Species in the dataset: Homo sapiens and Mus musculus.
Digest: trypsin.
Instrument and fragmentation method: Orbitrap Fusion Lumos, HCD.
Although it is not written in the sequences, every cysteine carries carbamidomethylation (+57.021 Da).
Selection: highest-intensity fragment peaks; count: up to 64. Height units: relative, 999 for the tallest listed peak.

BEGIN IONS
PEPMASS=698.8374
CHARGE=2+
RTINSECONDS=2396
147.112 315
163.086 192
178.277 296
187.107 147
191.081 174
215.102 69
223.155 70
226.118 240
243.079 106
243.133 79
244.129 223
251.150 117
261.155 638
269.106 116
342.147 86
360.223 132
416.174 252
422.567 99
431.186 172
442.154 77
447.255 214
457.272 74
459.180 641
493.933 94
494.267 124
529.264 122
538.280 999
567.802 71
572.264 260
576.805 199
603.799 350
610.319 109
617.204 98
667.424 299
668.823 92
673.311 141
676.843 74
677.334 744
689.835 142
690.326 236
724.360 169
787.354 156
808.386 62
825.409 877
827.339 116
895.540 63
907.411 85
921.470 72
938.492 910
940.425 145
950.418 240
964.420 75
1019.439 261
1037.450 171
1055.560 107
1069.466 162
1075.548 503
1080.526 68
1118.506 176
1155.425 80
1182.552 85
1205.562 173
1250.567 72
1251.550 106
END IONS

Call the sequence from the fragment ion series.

Precursor m/z = 698.8374, charge = 2+, neutral mass = 1395.660 Da.

We read the y series from the C-terminus, starting from water plus a proton (19.018):
y1 147.112: +128.094 = K
y2 261.155: +114.043 = N
y3 360.223: +99.068 = V
y4 447.255: +87.032 = S
y5 610.319: +163.064 = Y
y6 724.360: +114.041 = N
y7 825.409: +101.049 = T
y8 938.492: +113.083 = L/I
y9 1075.548: +137.056 = H
Mass difference, last y ion to MH+: 321.12 = a gap, not read here

b series | from N-terminus | start H+ (1.007):
b1 191.081: +190.074 = F with the terminal +43.01
b3 459.180: +268.099 = tentatively H + M, order unknown
b4 572.264: +113.084 = L/I
b5 673.311: +101.047 = T
b6 787.354: +114.043 = N
b7 950.418: +163.064 = Y
b8 1037.450: +87.032 = S
b10 1250.567: +213.117 = tentatively G + R, or N + V, order unknown
MH+ minus water minus the last b ion: 128.09 = K

Given the precursor mass, the b ion at 191.081 and the y ion at 1075.548 break bonds that are 131.05 apart: M

The peptide that matches is (carb)-FMHLTNYSVNK, with a calculated mass of 1395.661 Da. The masses do not tell L from I, so that choice is not read from the ladders.

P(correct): 90%
Fragment assignments: 538.28 is y9++, 938.49 is y8, 825.41 is y7, 459.18 is b3, 261.16 is y2, 1075.55 is y9, 603.80 is y10++, 147.11 is y1, 1019.44 is b8-H2O, 572.26 is b4, 950.42 is b7, 690.33 is p-NH3++, 244.13 is y2-NH3, 447.26 is y4, 163.09 is a1, 1118.51 is b9-H2O, 191.08 is b1, 431.19 is a3, 1037.45 is b8, 724.36 is y6, 787.35 is b6, 187.11 is int. SV, 689.84 is p-H2O++, 673.31 is b5, 360.22 is y3, 251.15 is int. HL, 269.11 is int. MH, 610.32 is y5, 1250.57 is b10, 921.47 is y8-NH3, 223.16 is int. HL-CO, 808.39 is y7-NH3